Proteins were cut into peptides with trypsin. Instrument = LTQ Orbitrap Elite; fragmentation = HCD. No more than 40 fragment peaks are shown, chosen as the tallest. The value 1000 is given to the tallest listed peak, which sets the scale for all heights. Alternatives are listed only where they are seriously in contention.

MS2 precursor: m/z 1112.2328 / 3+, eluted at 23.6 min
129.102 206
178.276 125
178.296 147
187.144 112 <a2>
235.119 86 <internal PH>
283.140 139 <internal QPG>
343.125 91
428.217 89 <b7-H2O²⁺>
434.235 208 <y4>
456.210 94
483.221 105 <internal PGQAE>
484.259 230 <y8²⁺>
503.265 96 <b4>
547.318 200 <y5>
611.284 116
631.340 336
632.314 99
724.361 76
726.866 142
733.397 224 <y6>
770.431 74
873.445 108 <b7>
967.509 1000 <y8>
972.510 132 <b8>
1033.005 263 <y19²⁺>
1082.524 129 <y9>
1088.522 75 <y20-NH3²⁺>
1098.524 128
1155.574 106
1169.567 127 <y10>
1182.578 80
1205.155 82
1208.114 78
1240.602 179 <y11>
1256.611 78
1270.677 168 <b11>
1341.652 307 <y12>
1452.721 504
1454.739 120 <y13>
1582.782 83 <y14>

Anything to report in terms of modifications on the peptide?
Yes, the following: carbamidomethylation on C4.

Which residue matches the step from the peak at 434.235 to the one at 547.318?
Spacing 113.083 -> leucine or isoleucine (L/I), residue mass 113.084.

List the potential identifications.
TLKC(+57.02)ELQVGLQPGQAEQLTASDPHWLTTGR
Certainty: very high, 99%

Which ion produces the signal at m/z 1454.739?
m/z 1454.739 is y13: the last 13 residues (LTASDPHWLTTGR), charge 1+.

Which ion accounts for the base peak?
Identity of m/z 967.509: y8 - the last 8 residues (PHWLTTGR), charge 1+.

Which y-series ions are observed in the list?
y4, y5, y6, y8, y9, y10, y11, y12, y13, y14 and y19.